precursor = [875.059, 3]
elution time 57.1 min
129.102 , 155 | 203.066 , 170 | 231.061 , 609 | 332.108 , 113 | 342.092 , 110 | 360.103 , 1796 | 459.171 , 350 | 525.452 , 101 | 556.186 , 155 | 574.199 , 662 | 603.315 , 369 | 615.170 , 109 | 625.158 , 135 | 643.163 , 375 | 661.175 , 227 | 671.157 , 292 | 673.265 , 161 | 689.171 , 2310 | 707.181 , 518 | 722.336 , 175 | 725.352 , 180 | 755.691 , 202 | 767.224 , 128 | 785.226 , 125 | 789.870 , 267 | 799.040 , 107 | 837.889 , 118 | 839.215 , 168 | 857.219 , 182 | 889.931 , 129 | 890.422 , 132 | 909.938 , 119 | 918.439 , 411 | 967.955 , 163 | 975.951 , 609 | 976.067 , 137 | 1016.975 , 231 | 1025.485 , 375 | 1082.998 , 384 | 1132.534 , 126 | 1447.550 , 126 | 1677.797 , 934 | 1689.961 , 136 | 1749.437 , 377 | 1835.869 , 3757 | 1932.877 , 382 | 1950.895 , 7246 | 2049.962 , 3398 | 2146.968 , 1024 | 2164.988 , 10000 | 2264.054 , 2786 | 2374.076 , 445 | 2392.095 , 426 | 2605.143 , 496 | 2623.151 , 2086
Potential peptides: {"DDEVDVDGTVEEDLGKSREGSRTD": 0.90}
Molecular formula: C103H167N31O49
Protein match: Endoplasmin (HSP90B1, P14625)
Protein positions: 22-45
Matched peaks: 2164.988 y20 | 1950.895 y18 | 1835.869 y17 | 2049.962 y19 | 2264.054 y21 | 2623.151 parent | 360.103 b3 | 2146.968 y20-H2O | 1677.797 y15 | 574.199 b5 | 975.951 y18²⁺ | 231.061 b2 | 918.439 y17²⁺ | 1082.998 y20²⁺ | 1932.877 y18-H2O | 1025.485 y19²⁺ | 603.315 y11²⁺ | 459.171 b4 | 789.870 y14²⁺ | 1016.975 y19-NH3²⁺ | 725.352 y13²⁺ | 203.066 a2 | 673.265 b6 | 556.186 b5-H2O | 889.931 y16²⁺ | 1132.534 y21²⁺ | 332.108 a3 | 342.092 b3-H2O

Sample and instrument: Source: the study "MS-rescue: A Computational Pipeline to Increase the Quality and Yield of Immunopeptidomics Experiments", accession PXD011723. Species: Homo sapiens. Sample conditions: strain: Jurkat; material: cells; health: T-cell acute lymphoblastic leukemia; treatment: lysis with sodium deoxycholate; dose: 0.25% (w/v); extract: HLA class I immunoprecipitation (W6/32); fraction: pooled odd fractions. Was there a digestion step? No, the peptides were measured without protease treatment. Run on Orbitrap Fusion Lumos.